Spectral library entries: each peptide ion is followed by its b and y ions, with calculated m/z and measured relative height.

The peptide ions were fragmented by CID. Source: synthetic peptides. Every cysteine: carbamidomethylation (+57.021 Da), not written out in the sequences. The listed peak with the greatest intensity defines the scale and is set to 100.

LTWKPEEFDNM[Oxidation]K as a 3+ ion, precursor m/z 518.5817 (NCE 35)
215.139 / 11 "b2"
335.647 / 4 "y5++"
408.191 / 3 "y3"
442.729 / 4 "b7++"
513.216 / 16 "y8++"
577.263 / 7 "y9++"
670.286 / 100 "y5"
720.827 / 33 "y11++"
799.329 / 1 "y6"
884.451 / 2 "b7"
1025.424 / 7 "y8"

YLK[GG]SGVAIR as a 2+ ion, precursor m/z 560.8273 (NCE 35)
175.119 / 6 "y1"
277.155 / 9 "b2"
288.203 / 6 "y2"
359.240 / 20 "y3"
417.229 / 2 "b7++"
422.754 / 96 "y7++"
458.309 / 6 "y4"
473.771 / 2 "b8++"
479.296 / 23 "y8++"
515.330 / 28 "y5"
519.293 / 65 "b3"
602.362 / 100 "y6"
606.325 / 10 "b4"
663.346 / 2 "b5"
762.414 / 10 "b6"
833.452 / 5 "b7"
844.500 / 54 "y7"
946.536 / 12 "b8"
957.584 / 1 "y8"

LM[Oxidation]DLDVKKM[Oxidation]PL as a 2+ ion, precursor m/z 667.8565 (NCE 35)
229.155 / 20 "y2"
261.127 / 3 "b2"
366.228 / 4 "y6++"
376.190 / 19 "y3"
480.265 / 11 "b8++"
489.238 / 12 "b4"
504.285 / 12 "y4"
537.797 / 25 "y9++"
553.783 / 6 "b9++"
602.309 / 35 "b10++"
604.265 / 100 "b5"
611.315 / 40 "y10++"
632.380 / 17 "y5"
703.333 / 12 "b6"
731.448 / 26 "y6"
831.428 / 4 "b7"
846.475 / 18 "y7"
959.559 / 31 "y8"
1074.586 / 13 "y9"
1106.558 / 29 "b9"

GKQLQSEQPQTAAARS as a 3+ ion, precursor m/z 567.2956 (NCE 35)
186.124 / 3 "b2"
262.151 / 3 "y2"
314.182 / 3 "b3"
401.214 / 3 "y8++"
404.225 / 33 "y4"
427.266 / 14 "b4"
450.233 / 22 "b8++"
465.244 / 19 "y9++"
475.262 / 43 "y5"
498.759 / 3 "b9++"
529.765 / 5 "y10++"
555.325 / 21 "b5"
573.281 / 45 "y11++"
576.310 / 69 "y6"
613.312 / 12 "b11++"
637.310 / 17 "y12++"
642.357 / 5 "b6"
648.831 / 12 "b12++"
684.349 / 5 "b13++"
693.852 / 3 "y13++"
704.369 / 9 "y7"
719.868 / 2 "b14++"
757.882 / 3 "y14++"
771.400 / 22 "b7"
797.918 / 2 "b15++"
801.421 / 60 "y8"
899.458 / 100 "b8"
929.480 / 2 "y9"

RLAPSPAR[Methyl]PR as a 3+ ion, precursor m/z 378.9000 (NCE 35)
136.589 / 1 "y2++"
171.118 / 1 "b3++"
175.119 / 16 "y1"
219.645 / 3 "b4++"
221.648 / 1 "y3++"
257.166 / 2 "y4++"
263.161 / 3 "b5++"
270.192 / 3 "b2"
272.172 / 23 "y2"
305.693 / 26 "y5++"
311.687 / 3 "b6++"
341.230 / 64 "b3"
347.206 / 6 "b7++"
349.209 / 8 "y6++"
397.735 / 34 "y7++"
432.264 / 14 "b8++"
433.254 / 50 "y8++"
438.282 / 5 "b4"
442.288 / 2 "y3"
480.791 / 21 "b9++"
489.796 / 100 "y9++"
513.326 / 5 "y4"
525.314 / 56 "b5"
610.378 / 8 "y5"
693.404 / 6 "b7"
697.410 / 2 "y6"
794.463 / 6 "y7"
865.500 / 1 "y8"

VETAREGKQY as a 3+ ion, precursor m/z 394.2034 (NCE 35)
229.118 / 13 "b2"
426.222 / 3 "y7++"
476.746 / 100 "y8++"
500.265 / 2 "b9++"
541.267 / 31 "y9++"

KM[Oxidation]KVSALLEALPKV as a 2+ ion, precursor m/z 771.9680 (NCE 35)
246.181 / 3 "y2"
276.138 / 6 "b2"
343.234 / 49 "y3"
385.245 / 6 "y7++"
404.233 / 3 "b3"
441.787 / 3 "y8++"
444.273 / 1 "b8++"
456.318 / 16 "y4"
503.301 / 4 "b4"
508.794 / 3 "b9++"
520.821 / 3 "y10++"
527.355 / 17 "y5"
544.313 / 4 "b10++"
570.355 / 4 "y11++"
590.333 / 3 "b5"
600.855 / 4 "b11++"
634.403 / 9 "y12++"
649.381 / 6 "b12++"
656.398 / 25 "y6"
661.370 / 4 "b6"
707.921 / 100 "y13++"
713.429 / 99 "b13++"
882.566 / 7 "y8"
887.538 / 9 "b8"
953.603 / 10 "y9"
1016.581 / 14 "b9"
1040.635 / 35 "y10"
1087.618 / 12 "b10"
1139.703 / 22 "y11"
1200.702 / 91 "b11"
1267.798 / 20 "y12"
1297.755 / 6 "b12"
1414.834 / 3 "y13"